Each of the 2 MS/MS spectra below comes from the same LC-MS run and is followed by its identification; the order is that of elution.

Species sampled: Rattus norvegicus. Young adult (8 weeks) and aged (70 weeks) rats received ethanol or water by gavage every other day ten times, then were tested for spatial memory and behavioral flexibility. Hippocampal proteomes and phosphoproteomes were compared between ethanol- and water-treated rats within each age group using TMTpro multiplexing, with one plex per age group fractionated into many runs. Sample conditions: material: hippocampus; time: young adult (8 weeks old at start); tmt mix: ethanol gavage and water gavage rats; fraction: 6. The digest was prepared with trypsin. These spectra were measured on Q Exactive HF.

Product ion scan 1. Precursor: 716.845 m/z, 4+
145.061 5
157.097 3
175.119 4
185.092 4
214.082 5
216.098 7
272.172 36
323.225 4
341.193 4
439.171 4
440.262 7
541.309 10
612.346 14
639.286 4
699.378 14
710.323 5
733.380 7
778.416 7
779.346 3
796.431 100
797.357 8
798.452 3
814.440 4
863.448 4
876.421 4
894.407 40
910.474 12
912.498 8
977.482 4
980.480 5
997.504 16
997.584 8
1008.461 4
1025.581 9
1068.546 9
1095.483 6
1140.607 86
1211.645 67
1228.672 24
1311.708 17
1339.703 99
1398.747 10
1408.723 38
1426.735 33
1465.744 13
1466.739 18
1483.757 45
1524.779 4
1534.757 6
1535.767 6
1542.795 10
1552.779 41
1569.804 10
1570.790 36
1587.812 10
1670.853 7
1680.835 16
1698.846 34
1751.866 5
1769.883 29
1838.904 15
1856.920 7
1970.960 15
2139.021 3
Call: [TMTpro]-REHANIDAQSGSQASNPSATVS[Phospho]PR
Reliability: confident
Formula: C107[13C]7H188N37[15N]2O45P | Cleavages seen: 19 of 23 | Protein's organism: Rattus norvegicus | Order not shown by the fragments: R1-A4, T20-V21
Fragment assignments:
internal-SG	145.06
internal-PS-CO	157.10
y1	175.12
internal-PS	185.09
internal-QS	216.10
y2	272.17
y3-H3PO4	341.19
y3	439.17
y4-H3PO4	440.26
y5-H3PO4	541.31
y6-H3PO4	612.35
y5	639.29
y7-H3PO4	699.38
y6	710.32
b11-H2O++	733.38
y7-H2O	779.35
y8-H3PO4	796.43
y7	797.36
b4	798.45
y8	894.41
y9-H3PO4	910.47
b5	912.50
y10-H3PO4	997.50
a6	997.58
b6	1025.58
y11-H3PO4	1068.55
y10	1095.48
b7	1140.61
b8	1211.65
a9	1311.71
b9	1339.70
a10	1398.75
b10-H2O	1408.72
b10	1426.74
b11-H2O	1465.74
b11-NH3	1466.74
b11	1483.76
a12	1542.80
b12-H2O	1552.78
b12	1570.79
a13	1670.85
b13-H2O	1680.84
b13	1698.85
b14-H2O	1751.87
b14	1769.88
b15-H2O	1838.90
b15	1856.92
b16	1970.96

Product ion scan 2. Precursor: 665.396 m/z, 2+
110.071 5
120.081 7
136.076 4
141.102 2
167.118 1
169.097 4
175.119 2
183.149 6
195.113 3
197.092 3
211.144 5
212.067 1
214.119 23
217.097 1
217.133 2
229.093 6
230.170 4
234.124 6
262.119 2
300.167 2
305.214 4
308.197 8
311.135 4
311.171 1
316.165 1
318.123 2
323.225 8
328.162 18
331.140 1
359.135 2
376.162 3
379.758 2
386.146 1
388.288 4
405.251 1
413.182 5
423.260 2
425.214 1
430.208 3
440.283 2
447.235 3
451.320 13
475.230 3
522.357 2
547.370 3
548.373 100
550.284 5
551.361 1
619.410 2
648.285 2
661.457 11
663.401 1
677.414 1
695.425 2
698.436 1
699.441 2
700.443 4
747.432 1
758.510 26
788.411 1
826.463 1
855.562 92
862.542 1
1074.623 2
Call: VNNFPPLPK[TMTpro]
Reliability: confident
Formula: C57[13C]7H101N13[15N]2O15 | Cleavages seen: 7 of 8 | Protein's organism: Rattus norvegicus | Order not shown by the fragments: V1-N2
Fragment assignments:
immonium F	120.08
internal-PP-CO	167.12
internal-PL-CO	183.15
internal-PP	195.11
b2-NH3	197.09
internal-PL	211.14
b2	214.12
internal-NN	229.09
internal-NF-CO	234.12
internal-NF	262.12
a3	300.17
whole tag	305.21
internal-PPL	308.20
b3-NH3	311.14
b3	328.16
internal-NNF	376.16
y4++	379.76
internal-PPLP	405.25
a4	447.24
y1	451.32
b4	475.23
y2	548.37
y3	661.46
y4	758.51
y5	855.56